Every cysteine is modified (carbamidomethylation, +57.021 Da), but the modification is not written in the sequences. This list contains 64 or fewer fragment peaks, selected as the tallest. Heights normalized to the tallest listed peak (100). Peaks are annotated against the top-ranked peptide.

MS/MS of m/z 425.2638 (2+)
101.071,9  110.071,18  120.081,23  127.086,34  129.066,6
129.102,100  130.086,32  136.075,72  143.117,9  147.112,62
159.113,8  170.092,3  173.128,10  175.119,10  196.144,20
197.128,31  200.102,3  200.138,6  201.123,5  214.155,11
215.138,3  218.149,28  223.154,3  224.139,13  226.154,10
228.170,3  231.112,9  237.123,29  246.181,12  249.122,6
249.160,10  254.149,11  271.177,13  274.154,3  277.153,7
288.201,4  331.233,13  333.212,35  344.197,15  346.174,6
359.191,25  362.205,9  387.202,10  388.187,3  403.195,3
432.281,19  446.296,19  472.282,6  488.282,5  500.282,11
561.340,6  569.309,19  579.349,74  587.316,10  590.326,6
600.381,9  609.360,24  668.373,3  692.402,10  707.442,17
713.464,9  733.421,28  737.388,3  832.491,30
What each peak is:
y1 147.112
y2 218.149
y3 331.233
y4 432.281
y5 579.349
y6 707.442
b2 271.177
y1-H2O 129.102
y1-NH3 130.086
y2-H2O 200.138
y2-NH3 201.123
y5-H2O 561.340
b2-NH3 254.149
int FTL-H2O 344.197
int FTL 362.205
imm(F) 120.081
First choice: [Carbamyl]-VKFTLAK
Reliability: 80%
Other candidates: VK[Carbamyl]FTLAK (confidence 5%)
The site of the modification is ambiguous.
Protein: Small ribosomal subunit protein uS4 (RPS9, P46781) | Location: 46-52 | Neutral mass: 848.513 Da

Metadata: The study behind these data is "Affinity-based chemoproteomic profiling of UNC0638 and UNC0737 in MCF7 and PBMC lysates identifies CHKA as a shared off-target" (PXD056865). Source organism: Homo sapiens. The sample was digested using trypsin. These spectra were measured on Q Exactive. Peaks come from MaxQuant's processed lists, in which most multiply charged fragments are given as 1+.